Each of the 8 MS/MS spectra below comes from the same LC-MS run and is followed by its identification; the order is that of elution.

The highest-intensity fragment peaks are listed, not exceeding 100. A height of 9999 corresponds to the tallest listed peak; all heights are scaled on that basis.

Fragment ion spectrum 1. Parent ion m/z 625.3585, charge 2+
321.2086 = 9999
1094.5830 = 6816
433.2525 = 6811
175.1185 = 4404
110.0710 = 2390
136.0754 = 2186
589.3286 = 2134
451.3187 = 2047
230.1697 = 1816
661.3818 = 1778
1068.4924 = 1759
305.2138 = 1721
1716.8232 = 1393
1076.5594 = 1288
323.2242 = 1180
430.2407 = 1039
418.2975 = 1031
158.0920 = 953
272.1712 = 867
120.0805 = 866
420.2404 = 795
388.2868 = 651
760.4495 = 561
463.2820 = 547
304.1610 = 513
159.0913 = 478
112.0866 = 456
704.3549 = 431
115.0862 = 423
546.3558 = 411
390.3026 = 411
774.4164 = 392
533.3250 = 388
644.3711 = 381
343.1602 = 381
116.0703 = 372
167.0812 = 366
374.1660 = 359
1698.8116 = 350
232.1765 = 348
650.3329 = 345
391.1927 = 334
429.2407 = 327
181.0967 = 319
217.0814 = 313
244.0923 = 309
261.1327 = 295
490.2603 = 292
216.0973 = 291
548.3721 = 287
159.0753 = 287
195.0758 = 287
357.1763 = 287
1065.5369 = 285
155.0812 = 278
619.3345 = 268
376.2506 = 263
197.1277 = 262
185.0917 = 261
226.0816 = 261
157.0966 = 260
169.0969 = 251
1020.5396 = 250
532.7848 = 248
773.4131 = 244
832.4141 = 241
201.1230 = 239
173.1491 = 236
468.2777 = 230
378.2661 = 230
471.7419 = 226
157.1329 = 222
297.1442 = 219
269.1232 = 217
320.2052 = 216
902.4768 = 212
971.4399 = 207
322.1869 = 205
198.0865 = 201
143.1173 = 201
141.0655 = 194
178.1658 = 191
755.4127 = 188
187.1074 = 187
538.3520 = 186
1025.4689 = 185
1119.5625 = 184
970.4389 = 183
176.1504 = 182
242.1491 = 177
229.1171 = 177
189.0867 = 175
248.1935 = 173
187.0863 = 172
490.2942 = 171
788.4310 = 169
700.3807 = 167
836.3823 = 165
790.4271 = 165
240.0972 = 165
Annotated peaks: immonium R-NH3 112.09, y1-NH3 158.09, y1 175.12, y2 304.16, tag ion 305.21, y3-NH3 374.17, a1 390.30, y3 391.19, b1 418.30, y4 490.26, b2 546.36, y5 589.33, b3 661.38, y6 704.35, b4 760.45, y7 832.41
Best hit: (+304.21)-LQDVVSER
Estimated probability: 0.99
Calculated monoisotopic mass: 1248.6999 Da
Precursor error: +2.1 ppm
Matched intensity: 21%

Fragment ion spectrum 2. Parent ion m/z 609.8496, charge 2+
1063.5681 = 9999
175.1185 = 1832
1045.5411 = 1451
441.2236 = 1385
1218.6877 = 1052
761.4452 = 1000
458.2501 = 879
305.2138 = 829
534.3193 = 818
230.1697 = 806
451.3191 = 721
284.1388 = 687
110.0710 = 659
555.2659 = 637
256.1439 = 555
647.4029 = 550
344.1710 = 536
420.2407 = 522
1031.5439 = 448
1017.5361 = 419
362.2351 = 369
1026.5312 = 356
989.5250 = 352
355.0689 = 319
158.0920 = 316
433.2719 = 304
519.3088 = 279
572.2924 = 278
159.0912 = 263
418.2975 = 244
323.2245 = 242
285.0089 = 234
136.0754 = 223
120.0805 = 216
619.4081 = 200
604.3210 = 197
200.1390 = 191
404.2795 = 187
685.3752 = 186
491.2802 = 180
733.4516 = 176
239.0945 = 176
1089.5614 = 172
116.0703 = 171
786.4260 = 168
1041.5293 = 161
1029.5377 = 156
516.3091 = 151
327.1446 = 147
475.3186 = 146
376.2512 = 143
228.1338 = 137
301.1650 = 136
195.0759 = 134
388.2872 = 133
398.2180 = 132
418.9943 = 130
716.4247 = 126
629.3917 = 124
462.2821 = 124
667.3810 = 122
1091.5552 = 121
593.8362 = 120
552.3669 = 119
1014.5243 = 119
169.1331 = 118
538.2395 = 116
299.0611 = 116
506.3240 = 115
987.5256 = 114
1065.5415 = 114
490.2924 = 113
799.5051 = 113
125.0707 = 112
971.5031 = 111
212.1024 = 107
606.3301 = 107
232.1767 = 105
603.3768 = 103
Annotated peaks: y1-NH3 158.09, immonium W 159.09, y1 175.12, tag ion 305.21, y2-NH3 344.17, b1 362.24, b2 433.27, y3-NH3 441.22, y3 458.25, a3 506.32, b3-H2O 516.31, b3 534.32, y4-NH3 555.27, y4 572.29, a4 619.41, b4-H2O 629.39, b4 647.40, y5 685.38, a5 733.45, b5 761.45, y6 786.43, parent 1218.69
Best hit: (+304.21)-GATLNPWR
Estimated probability: 0.99
Calculated monoisotopic mass: 1217.6841 Da
Precursor error: +0.4 ppm
Matched intensity: 34%

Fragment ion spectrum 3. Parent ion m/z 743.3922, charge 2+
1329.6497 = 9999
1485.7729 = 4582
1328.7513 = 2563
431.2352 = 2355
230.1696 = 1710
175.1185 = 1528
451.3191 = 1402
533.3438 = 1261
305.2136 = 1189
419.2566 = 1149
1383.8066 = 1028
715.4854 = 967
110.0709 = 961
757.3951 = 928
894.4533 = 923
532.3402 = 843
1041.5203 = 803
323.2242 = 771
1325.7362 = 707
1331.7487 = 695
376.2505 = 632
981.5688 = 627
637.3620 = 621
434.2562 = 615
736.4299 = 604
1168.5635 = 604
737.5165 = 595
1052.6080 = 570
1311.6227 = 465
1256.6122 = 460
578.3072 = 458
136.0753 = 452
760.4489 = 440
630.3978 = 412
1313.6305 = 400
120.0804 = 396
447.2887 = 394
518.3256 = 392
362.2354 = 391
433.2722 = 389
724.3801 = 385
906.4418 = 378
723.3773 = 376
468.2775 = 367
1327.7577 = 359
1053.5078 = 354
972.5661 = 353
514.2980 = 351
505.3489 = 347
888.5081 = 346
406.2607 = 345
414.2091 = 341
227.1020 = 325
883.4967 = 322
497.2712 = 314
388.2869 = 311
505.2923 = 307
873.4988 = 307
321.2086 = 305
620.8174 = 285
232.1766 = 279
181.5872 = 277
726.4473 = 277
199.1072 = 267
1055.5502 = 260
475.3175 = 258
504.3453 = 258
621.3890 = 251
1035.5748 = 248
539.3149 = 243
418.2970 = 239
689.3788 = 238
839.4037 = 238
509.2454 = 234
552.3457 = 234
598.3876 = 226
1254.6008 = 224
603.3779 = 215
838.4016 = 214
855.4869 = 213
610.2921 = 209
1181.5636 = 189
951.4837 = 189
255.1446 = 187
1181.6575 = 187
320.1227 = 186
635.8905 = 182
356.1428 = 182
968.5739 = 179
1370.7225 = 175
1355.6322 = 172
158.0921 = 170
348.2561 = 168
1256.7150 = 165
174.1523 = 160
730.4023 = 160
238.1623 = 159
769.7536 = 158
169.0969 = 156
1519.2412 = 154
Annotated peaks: immonium F 120.08, y1-NH3 158.09, y1 175.12, tag ion 305.21, b1 362.24, y4-NH3 414.21, y4 431.24, b2 433.27, a3 552.35, b4 637.36, b5 736.43, b6 883.50, y9 906.44, y10 1053.51, b8 1055.55, parent 1485.77
Best hit: (+304.21)-GAFGVFGDNAAR
Estimated probability: 0.90
Calculated monoisotopic mass: 1484.7697 Da
Precursor error: +0.1 ppm
Matched intensity: 23%

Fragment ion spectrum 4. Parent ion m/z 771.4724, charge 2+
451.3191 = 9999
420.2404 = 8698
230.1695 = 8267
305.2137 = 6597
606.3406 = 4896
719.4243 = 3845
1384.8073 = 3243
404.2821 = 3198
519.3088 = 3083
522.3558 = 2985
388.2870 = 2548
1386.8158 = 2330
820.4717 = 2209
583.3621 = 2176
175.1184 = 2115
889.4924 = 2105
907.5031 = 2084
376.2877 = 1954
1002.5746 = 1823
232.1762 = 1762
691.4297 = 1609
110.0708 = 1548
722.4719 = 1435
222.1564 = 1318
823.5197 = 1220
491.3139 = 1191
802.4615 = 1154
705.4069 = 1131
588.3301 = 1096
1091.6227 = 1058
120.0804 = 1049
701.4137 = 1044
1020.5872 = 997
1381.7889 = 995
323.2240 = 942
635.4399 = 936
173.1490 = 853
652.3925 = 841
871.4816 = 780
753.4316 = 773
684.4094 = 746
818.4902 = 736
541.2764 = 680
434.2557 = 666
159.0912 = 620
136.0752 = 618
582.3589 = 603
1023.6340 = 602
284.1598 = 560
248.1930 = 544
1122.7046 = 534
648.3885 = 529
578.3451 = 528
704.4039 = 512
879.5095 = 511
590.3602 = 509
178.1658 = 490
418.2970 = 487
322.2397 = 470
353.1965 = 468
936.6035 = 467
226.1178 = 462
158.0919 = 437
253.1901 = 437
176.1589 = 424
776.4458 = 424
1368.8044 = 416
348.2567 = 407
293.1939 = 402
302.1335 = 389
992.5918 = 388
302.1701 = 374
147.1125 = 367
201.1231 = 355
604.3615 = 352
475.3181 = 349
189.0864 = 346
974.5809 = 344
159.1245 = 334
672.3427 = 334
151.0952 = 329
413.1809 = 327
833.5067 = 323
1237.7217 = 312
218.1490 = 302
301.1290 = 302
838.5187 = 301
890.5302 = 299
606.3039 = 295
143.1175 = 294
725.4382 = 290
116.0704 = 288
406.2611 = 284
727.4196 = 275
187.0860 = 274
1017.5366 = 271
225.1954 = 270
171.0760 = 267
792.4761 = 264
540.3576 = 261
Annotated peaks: internal TS-H2O 171.08, internal TS 189.09, internal SL 201.12, internal SLT-H2O 284.16, internal SLT 302.17, tag ion 305.21, b1 420.24, y1 451.32, a2 491.31, b2 519.31, y2 522.36, a3 578.35, b3-H2O 588.33, b3 606.34, y3 635.44, a4 691.43, b4-H2O 701.41, b4 719.42, y4 722.47, a5 792.48, b5-H2O 802.46, b5 820.47, y5 823.52, a6 879.51, b6-H2O 889.49, b6 907.50, y6 936.60, a7 992.59, b7-H2O 1002.57, b7 1020.59, y7 1023.63, b8 1091.62, y8 1122.70
Best hit: (+304.21)-DVSLTSLAK(+304.21)
Estimated probability: 0.99
Calculated monoisotopic mass: 1540.9322 Da
Precursor error: -1.2 ppm
Matched intensity: 53%

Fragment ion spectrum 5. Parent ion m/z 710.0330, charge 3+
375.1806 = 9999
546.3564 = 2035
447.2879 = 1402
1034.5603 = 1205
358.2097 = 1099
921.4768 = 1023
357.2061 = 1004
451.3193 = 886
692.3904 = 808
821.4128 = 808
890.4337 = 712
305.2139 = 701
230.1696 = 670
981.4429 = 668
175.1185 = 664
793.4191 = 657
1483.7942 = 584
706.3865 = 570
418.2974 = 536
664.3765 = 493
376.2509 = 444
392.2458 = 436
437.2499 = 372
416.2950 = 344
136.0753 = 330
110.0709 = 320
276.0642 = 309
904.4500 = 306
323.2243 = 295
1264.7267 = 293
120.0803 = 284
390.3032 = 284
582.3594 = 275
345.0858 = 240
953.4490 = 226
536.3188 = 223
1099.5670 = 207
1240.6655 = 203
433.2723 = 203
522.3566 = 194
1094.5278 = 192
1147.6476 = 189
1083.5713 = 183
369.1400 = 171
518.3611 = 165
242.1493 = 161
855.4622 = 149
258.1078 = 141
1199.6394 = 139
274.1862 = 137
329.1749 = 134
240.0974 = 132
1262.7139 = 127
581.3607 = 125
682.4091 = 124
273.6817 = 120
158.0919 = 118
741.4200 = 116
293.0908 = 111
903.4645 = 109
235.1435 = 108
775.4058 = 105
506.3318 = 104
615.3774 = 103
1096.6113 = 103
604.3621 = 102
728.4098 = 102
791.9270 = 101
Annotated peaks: immonium Y 136.08, y1-NH3 158.09, y1 175.12, y2 274.19, tag ion 305.21, b1 376.25, y3 437.25, b2 447.29, a3 518.36, y4 536.32, b3 546.36, y5 664.38, b4 706.39, y6-H2O 775.41, y6 793.42, b5 821.41, y7-H2O 903.46, y7-NH3 904.45, y7 921.48, a6 953.45, b6 981.44, y8 1034.56, b7 1094.53, y9 1147.65
Best hit: (+304.21)-AAVC(+57.02)DC(+57.02)ILQEQVYVR
Estimated probability: 0.99
Calculated monoisotopic mass: 2127.0777 Da
Precursor error: -0.3 ppm
Matched intensity: 37%

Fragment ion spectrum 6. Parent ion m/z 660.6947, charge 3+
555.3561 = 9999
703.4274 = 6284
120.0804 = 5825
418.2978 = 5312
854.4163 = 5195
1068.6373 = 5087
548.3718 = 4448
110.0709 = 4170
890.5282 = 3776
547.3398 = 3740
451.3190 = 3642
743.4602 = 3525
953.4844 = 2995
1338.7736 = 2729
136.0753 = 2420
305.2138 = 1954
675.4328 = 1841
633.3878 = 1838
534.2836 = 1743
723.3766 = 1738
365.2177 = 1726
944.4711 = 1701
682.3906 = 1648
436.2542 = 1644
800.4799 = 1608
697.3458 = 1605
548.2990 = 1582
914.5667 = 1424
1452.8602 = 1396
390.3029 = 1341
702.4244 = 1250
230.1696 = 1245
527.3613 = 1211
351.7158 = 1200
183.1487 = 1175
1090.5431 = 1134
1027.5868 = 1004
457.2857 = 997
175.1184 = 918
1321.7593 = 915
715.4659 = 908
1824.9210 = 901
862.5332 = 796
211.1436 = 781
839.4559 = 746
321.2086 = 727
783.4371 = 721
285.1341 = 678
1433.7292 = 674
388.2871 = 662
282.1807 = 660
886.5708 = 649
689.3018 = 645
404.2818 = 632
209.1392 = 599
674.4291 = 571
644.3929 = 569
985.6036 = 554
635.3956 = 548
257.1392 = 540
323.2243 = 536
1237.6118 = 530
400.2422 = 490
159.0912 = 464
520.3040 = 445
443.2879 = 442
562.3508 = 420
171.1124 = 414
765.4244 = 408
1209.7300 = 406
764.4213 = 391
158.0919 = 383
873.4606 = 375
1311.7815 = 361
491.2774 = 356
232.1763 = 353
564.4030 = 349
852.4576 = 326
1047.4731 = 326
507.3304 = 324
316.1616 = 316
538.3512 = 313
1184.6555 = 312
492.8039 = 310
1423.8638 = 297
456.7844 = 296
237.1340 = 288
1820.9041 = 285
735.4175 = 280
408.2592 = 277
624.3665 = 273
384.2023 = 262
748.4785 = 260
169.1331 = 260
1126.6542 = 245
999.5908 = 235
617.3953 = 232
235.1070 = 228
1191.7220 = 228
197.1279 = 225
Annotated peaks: immonium H 110.07, immonium F 120.08, y1-NH3 158.09, y1 175.12, tag ion 305.21, y3-NH3 316.16, internal VFH 384.20, a1 390.30, b1 418.30, b2 547.34, b3 644.39, a4 715.47, y7 723.38, b4 743.46, y8 854.42, a5 862.53, b5 890.53, y9 953.48, a6 999.59, b6 1027.59, y10 1090.54, b7 1126.65, y11 1237.61, y13 1433.73
Best hit: (+304.21)-IEPVFHVMGFSVTGR
Estimated probability: 0.99
Calculated monoisotopic mass: 1979.0623 Da
Precursor error: -0.0 ppm
Matched intensity: 36%

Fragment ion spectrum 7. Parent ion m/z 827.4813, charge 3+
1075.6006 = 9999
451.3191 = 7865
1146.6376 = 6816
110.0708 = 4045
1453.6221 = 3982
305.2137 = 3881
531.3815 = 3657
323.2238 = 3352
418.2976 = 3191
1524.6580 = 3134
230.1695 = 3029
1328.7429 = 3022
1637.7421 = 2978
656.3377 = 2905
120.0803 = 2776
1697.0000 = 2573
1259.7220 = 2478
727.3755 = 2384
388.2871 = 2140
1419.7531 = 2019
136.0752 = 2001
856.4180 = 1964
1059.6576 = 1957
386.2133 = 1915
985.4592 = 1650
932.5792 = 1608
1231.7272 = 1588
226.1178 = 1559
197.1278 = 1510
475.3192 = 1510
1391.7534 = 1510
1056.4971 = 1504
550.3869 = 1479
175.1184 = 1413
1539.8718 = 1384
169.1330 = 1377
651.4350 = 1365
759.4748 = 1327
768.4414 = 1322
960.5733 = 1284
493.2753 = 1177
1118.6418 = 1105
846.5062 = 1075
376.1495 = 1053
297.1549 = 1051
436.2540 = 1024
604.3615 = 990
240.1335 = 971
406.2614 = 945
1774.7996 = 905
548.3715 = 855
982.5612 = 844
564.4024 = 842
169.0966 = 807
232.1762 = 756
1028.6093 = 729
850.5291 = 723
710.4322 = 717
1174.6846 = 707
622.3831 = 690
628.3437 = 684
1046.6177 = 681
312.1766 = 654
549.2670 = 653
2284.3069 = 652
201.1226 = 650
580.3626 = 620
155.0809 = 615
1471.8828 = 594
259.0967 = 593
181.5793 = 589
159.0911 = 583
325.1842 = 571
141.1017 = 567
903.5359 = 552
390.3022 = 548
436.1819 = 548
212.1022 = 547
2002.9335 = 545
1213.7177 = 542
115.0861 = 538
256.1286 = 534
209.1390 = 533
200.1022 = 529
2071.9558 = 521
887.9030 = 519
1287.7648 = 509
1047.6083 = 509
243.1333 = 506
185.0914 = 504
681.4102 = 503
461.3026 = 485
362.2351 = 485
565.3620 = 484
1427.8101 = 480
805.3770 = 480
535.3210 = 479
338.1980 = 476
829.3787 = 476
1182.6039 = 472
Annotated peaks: tag ion 305.21, a1 390.30, b1 418.30, y1 451.32, b2 531.38, y2 580.36, y3 681.41, b4 759.47, y4 768.44, b5 846.51, b7-H2O 1028.61, b7 1046.62
Best hit: (+304.21)-LLPMSLSVQSPAALSTEK(+304.21)
Estimated probability: 0.90
Calculated monoisotopic mass: 2479.4217 Da
Precursor error: +0.2 ppm
Matched intensity: 17%

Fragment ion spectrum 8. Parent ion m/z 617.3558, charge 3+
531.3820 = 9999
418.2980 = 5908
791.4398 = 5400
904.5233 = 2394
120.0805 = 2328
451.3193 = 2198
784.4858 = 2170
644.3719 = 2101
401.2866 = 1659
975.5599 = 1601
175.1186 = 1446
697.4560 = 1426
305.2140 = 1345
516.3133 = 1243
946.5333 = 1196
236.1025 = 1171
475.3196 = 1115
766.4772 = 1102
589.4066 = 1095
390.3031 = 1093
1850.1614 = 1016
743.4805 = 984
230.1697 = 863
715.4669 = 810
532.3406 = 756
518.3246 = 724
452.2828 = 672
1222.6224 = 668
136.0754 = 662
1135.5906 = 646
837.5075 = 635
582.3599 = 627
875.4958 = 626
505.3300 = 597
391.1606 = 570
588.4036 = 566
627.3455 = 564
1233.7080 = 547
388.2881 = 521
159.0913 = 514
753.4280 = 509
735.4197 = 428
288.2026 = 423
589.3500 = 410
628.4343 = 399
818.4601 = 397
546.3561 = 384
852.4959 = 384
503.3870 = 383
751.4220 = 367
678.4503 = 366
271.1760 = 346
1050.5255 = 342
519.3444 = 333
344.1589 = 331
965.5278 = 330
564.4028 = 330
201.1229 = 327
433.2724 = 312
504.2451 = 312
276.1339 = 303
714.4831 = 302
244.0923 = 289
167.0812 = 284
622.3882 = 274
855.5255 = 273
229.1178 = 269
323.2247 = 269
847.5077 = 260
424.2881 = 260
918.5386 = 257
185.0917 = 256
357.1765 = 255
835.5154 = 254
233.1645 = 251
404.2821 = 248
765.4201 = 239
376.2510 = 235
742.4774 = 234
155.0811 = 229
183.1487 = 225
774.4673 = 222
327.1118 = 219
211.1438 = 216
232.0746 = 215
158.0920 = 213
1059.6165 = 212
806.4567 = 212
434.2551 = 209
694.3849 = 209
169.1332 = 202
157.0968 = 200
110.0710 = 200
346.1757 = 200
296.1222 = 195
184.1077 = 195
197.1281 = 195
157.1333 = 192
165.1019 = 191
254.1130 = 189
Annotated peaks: immonium F 120.08, internal PS-CO 157.10, y1-NH3 158.09, internal PS-H2O 167.08, y1 175.12, internal LP-CO 183.15, internal PS 185.09, internal DL-CO 201.12, internal LP 211.14, internal DL 229.12, internal C(+57.02)A 232.07, internal QD 244.09, y2-NH3 271.18, internal FQ 276.13, y2 288.20, tag ion 305.21, internal QDL 357.18, a1 390.30, internal FQD 391.16, y3 401.29, b1 418.30, a2 503.39, internal LFQD 504.25, y4 516.31, b2 531.38, y5-NH3 627.35, b3 628.43, y5 644.37, b4-H2O 697.46, b4 715.47, y6 791.44, a5 847.51, b5 875.50, y7 904.52, a6 918.54, b6 946.53, y8 975.56, b7 1059.62, y9 1135.59, y10 1222.62
Best hit: (+304.21)-LLPSC(+57.02)ALFQDLLR
Estimated probability: 0.99
Calculated monoisotopic mass: 1849.0456 Da
Precursor error: -0.0 ppm
Matched intensity: 62%

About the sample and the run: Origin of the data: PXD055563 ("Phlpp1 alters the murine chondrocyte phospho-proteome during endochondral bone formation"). The sample is from Mus musculus. Digestion enzyme: trypsin. Data were collected on Orbitrap Fusion Lumos.